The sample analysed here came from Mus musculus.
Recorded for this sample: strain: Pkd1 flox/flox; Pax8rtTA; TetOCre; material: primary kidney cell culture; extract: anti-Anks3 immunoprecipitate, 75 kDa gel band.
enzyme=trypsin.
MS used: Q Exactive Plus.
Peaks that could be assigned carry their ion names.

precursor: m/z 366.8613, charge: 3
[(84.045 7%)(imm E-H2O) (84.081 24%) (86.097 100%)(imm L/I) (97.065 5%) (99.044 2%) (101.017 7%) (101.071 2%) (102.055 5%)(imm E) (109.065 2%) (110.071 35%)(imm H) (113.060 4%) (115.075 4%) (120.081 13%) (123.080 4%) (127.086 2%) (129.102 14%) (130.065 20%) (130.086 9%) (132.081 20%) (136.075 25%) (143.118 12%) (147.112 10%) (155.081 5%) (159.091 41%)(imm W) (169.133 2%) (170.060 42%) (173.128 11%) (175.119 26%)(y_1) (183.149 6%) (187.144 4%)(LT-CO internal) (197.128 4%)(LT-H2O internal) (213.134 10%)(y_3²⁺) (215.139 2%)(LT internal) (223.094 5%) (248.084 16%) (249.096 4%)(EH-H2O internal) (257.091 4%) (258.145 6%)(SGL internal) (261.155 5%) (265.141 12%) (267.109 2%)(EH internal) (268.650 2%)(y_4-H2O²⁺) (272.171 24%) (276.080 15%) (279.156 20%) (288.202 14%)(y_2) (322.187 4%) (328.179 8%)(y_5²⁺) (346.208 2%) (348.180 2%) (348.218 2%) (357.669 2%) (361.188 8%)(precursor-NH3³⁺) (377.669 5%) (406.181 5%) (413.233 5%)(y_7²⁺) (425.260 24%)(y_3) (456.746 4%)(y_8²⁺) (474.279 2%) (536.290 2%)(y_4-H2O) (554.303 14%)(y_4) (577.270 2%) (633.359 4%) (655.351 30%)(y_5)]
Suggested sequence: WSGLTEHIR
Assignment confidence: firm
Modifications: none | Chemical formula: C49H75N15O14 | Monoisotopic mass: 1097.5618 Da | Matched intensity: 48% | Backbone bonds with an ion: 7 of 8 | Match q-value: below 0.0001 | From protein: Zinc finger protein 266 (Zfp266, E9Q2S7) | Position in protein: 411-419 | Stretches of unproven order: G3-L4